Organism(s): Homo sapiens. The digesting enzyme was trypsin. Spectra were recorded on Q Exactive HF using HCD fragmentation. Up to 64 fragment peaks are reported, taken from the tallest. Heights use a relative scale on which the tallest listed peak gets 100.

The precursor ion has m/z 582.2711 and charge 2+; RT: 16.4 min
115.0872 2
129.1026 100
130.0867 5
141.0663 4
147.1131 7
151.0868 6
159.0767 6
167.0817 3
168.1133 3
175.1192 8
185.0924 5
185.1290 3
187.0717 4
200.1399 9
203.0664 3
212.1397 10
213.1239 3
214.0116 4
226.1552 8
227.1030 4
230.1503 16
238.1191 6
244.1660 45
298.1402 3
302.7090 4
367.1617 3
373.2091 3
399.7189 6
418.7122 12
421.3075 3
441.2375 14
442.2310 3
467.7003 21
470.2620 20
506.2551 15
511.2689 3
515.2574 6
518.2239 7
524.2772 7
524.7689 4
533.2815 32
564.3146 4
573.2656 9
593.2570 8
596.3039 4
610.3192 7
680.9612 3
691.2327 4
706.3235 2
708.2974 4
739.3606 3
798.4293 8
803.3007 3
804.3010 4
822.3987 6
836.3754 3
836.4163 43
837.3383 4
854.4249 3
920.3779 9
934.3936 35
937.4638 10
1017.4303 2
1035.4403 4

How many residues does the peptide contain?
It has 10 residues.

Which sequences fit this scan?
* KTPEAS[Phospho]PEPK - 0.99

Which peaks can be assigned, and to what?
  129.1026 y1-H2O
  244.1660 y2
  836.4163 y8-H3PO4
  934.3936 y8
  533.2815 p-H3PO4++
  467.7003 y8++
  470.2620 y4
  230.1503 b2
  418.7122 y8-H3PO4++
  212.1397 b2-H2O
  937.4638 y9-H3PO4
  920.3779 b8
  573.2656 p-H2O++
  226.1552 y2-H2O
  610.3192 y6-H3PO4
  147.1131 y1
  518.2239 y9++
  822.3987 b8-H3PO4
  130.0867 y1-NH3
  1035.4403 y9
  596.3039 b6-H3PO4
  691.2327 int(PEAS[Phospho]PE)
  837.3383 y7
  708.2974 y6
  227.1030 int(PE)
  213.1239 b2-NH3
  739.3606 y7-H3PO4
  373.2091 y3
  298.1402 int(PEA)
  1017.4303 b9

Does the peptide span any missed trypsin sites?
Missed sites: 1, after K1.

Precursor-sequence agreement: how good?
That is an error of +0.5 ppm, since the calculated m/z is 582.2708.

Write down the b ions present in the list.
b2, b8 and b9.

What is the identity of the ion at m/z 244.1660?
For m/z 244.1660, the assignment is y2: the last 2 residues (PK), charge 1+.